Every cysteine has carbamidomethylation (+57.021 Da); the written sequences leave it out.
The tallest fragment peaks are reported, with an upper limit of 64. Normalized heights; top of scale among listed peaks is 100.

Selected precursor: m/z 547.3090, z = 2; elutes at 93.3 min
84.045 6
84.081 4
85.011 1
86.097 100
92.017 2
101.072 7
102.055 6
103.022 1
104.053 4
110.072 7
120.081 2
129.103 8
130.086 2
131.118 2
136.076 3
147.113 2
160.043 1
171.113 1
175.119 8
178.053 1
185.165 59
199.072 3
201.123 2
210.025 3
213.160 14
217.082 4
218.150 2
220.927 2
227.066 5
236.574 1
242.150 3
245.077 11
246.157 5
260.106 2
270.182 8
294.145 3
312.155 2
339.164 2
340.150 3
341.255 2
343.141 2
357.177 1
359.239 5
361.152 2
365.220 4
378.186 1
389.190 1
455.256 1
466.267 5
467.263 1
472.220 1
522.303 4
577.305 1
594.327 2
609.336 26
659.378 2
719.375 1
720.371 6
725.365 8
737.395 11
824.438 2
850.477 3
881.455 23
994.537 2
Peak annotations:
  86.097 immonium L/I
  185.165 a2
  881.455 y8
  213.160 b2
  270.182 b3
  129.103 y1-H2O
  725.365 y6
  101.072 immonium Q
  84.045 immonium Q-NH3
  466.267 y4
  365.220 y3
  104.053 immonium M
  84.081 immonium K-NH3
  994.537 y9
  260.106 internal-MQ
  824.438 y7
  594.327 y5
  218.150 y2
  147.113 y1
  120.081 immonium F
  130.086 y1-NH3
  201.123 y2-NH3
  343.141 internal-MQT-H2O
  361.152 internal-MQT
  171.113 internal-IG
Top hit: VIGVMQTFAK
Match confidence: confident
Not ruled out: n/a
Calculated monoisotopic mass: 1092.6002 Da; Precursor error: +3.0 ppm; Intensity explained: 65%; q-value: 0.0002; Precursor neutral mass: 1092.603 Da
Likely co-fragmented peptide: EDLQSYLAR, charge 2, m/z 547.78; its peaks: y1 175.119, b2 245.077, y2 246.157, y3 359.239, y4 522.303, y5 609.336, y6 737.395, y7 850.477

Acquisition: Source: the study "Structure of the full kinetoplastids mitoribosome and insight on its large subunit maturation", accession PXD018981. Species in the dataset: Leishmania tarentolae and Trypanosoma cruzi cruzi. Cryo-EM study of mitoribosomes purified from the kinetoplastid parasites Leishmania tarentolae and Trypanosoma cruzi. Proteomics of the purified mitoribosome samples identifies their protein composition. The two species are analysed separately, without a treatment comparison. Peptides were generated by digestion with trypsin. Instrument | Q Exactive.